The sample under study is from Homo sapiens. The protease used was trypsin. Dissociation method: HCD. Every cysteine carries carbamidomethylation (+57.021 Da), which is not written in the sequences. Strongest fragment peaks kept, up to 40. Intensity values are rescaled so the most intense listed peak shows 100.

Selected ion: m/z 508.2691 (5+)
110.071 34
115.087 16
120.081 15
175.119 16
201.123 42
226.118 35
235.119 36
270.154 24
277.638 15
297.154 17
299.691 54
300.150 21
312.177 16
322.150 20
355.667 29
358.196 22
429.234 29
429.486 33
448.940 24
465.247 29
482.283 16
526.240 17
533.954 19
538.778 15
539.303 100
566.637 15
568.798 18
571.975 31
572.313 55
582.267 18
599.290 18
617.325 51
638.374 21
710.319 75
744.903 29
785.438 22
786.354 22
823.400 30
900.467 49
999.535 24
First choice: SPHPYQLPQALAPHVDFVGGLHR with an M+1 precursor
Probability correct: 0.90
Modified residues: none; Formula: C117H174N34O30; Calculated mass: 2535.3135 Da; Share of listed intensity explained: 68%; Bond coverage: 15 of 22; Source protein: Tripeptidyl-peptidase 1 (TPP1, O14773); Neutral mass: 2536.309 Da (M+1 peak); Residues the ladder does not order: S1-H3, P4-Y5, P8-Q9, A10-A12, G20-L21
Peak identities: y(1) (175.119) | y(2) (312.177) | y(4) (482.283) | y(5) (539.303) | y(5)^2 (270.154) | y(6) (638.374) | y(7) (785.438) | y(8) (900.467) | y(9) (999.535) | y(10)^2 (568.798) | y(11)^2 (617.325) | y(14)^2 (744.903) | y(16)^3 (571.975) | b(3) (322.150) | b(5) (582.267) | b(6) (710.319) | b(6)^2 (355.667) | b(7) (823.400) | PQ internal (226.118) | PH internal (235.119) | PQA internal (297.154) | HPYQ internal (526.240) | immonium H (110.071) | immonium F (120.081) | y(16)^3 13C (572.313)